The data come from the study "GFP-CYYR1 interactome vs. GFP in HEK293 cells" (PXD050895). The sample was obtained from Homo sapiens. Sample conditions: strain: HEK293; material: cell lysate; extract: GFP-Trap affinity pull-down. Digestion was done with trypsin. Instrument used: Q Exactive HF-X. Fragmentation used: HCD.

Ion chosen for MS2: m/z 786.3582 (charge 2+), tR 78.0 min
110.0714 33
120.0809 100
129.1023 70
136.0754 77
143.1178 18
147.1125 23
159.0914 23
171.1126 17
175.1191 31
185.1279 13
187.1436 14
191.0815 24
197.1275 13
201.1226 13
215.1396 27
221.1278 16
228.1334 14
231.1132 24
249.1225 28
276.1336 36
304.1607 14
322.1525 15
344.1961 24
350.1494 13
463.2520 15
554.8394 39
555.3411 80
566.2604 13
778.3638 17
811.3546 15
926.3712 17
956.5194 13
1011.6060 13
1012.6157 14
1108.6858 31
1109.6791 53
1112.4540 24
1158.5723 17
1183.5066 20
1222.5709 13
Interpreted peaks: 175.12 y1, 304.16 y2, 811.35 y7, 926.37 y8, 1112.45 y9, 1183.51 y10, 276.13 b3, 120.08 imm F, 159.09 imm W
Candidate: GAFLAWDTGFSDER
Probability correct: 99%
PTMs: none
Chemical formula: C71H98N18O23
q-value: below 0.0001
Taxon: Homo sapiens
Observed mass: 1570.702 Da
Stretches of unproven order: G1-F3, T8-D12